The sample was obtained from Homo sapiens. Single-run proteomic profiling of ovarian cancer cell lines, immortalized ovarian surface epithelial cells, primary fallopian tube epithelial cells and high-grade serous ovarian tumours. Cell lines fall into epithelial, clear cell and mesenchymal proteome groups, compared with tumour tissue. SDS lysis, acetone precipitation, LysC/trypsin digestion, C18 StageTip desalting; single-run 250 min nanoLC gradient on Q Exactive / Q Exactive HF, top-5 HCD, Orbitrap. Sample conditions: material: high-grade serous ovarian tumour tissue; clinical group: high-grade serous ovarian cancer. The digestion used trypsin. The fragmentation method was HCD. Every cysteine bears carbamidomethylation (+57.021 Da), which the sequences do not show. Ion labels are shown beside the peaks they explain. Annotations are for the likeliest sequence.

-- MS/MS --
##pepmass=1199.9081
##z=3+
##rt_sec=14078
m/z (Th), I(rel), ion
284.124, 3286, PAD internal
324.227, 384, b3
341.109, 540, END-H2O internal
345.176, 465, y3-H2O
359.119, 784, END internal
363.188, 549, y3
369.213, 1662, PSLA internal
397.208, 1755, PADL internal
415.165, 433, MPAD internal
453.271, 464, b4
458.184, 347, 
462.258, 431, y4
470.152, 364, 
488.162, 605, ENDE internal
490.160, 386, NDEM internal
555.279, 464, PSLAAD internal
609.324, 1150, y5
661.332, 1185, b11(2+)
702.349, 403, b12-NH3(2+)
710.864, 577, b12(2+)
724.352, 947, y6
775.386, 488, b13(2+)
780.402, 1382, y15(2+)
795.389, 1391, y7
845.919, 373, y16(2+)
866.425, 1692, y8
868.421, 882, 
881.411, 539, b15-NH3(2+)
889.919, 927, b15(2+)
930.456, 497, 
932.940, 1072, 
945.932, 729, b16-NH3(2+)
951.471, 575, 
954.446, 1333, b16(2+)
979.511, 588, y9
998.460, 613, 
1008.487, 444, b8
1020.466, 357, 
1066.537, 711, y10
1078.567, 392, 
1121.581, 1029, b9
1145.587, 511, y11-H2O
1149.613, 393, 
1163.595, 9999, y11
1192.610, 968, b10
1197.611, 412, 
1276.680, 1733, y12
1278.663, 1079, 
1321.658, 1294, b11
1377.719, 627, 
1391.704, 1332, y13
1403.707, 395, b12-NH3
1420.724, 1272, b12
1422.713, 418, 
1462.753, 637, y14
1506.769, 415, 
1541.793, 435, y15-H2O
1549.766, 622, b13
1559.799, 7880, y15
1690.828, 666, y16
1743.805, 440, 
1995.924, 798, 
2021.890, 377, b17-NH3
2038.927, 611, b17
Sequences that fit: {"PLLEK[Carbamyl]SHCIAEVENDEMPADLPSLAADFVESK": 0.98}
Modified residues: carbamylation on K5
Chemical formula: C155H245N39O55S2
Error: +0.3 ppm
Observed mass: 3596.702 Da
Order taken from the database: P1-L3, K5-C8, N14-D15, E30-K32